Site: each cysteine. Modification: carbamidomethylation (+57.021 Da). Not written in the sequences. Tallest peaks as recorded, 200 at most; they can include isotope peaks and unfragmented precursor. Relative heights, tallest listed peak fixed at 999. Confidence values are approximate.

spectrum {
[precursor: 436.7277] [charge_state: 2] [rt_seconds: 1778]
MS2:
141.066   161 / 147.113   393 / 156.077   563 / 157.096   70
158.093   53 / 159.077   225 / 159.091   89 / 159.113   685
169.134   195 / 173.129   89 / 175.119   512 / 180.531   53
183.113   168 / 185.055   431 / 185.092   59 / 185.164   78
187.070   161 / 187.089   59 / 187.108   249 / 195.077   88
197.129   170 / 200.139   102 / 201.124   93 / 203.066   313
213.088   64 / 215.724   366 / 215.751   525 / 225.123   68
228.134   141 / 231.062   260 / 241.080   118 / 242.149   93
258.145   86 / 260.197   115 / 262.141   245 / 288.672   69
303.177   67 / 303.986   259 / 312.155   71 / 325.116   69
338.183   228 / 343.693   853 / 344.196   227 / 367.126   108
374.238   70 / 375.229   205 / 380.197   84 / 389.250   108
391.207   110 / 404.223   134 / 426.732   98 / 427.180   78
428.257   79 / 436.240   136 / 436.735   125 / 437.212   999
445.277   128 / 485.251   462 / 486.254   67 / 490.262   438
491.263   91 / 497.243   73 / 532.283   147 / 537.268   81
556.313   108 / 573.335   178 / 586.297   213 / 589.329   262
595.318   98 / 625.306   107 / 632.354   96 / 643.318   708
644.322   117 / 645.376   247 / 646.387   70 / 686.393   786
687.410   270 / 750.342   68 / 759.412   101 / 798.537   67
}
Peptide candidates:
  GEPVDLSR (confidence 98%)
PTMs: none; Theoretical neutral mass: 871.4399 Da; Explained intensity: 19%; Backbone bonds with an ion: 5 of 7; Protein: Coiled-coil and C2 domain-containing protein 1A (CC2D1A, A0AAA9S628); Protein positions: 333-340; Taxon: Bos taurus; Measured neutral mass: 871.441 Da; Residues whose order the peaks leave open: G1-E2, L6-S7
Ions assigned:
175.119 → y1+ +R
375.229 → y3+ +LS
490.262 → y4+ +D
589.329 → y5+ +V
343.693 → y6++ +P
187.070 → b2+ +GE
158.093 → y1-NH3+
159.077 → a2+
312.155 → PVD internal
344.196 → y6++ iso1
491.263 → y4+ iso1

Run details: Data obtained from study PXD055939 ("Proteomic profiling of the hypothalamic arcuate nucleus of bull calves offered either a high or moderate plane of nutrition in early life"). This sample is of Bos taurus origin. The sample: material: hypothalamic arcuate nucleus. Protease used: trypsin. Run on Q Exactive HF, fragmented with HCD.